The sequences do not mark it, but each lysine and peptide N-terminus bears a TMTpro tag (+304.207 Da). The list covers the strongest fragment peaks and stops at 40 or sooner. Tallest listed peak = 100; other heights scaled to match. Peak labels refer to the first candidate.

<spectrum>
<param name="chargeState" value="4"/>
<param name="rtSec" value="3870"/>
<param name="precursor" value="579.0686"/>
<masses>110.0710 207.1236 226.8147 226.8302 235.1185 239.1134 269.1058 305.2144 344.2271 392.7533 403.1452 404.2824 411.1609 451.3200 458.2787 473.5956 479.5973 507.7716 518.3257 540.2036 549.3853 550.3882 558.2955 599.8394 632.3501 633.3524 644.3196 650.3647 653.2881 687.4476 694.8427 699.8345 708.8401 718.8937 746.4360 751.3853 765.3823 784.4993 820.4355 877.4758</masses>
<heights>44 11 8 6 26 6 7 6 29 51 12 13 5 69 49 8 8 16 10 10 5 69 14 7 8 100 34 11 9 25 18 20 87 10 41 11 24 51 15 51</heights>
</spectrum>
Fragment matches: y1 +K 451.3200 | y2 +V 550.3882 | y3 +H 687.4476 | y3++ 344.2271 | y4 +P 784.4993 | y4++ 392.7533 | y8++ 599.8394 | y9++ +T 650.3647 | y10++ +H 718.8937 | y10+++ 479.5973 | b1 +V 404.2824 | b2 +N 518.3257 | b3 +D 633.3524 | b4 +I 746.4360 | b5 +M 877.4758 | b6++ +H 507.7716 | b7++ +T 558.2955 | b9++ +GD 644.3196 | b10++ +E 708.8401 | b11++ +I 765.3823 | b10-H2O++ 699.8345 | internal-PH-CO 207.1236 | internal-PH 235.1185 | internal-HT 239.1134 | internal-MH 269.1058 | internal-TGDE 403.1452 | internal-HTGD 411.1609 | H immonium 110.0710 | whole tag 305.2144
Suggested sequence: VNDIMHTGDEIPHVK (99%)
PTMs: only the fixed ones
Molecular formula: C89[13C]14H167N23[15N]4O30S
Calculated mass: 2312.2444 Da
Explained intensity: 85%

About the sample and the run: Digestion: trypsin. Instrument for these spectra: Orbitrap Fusion Lumos.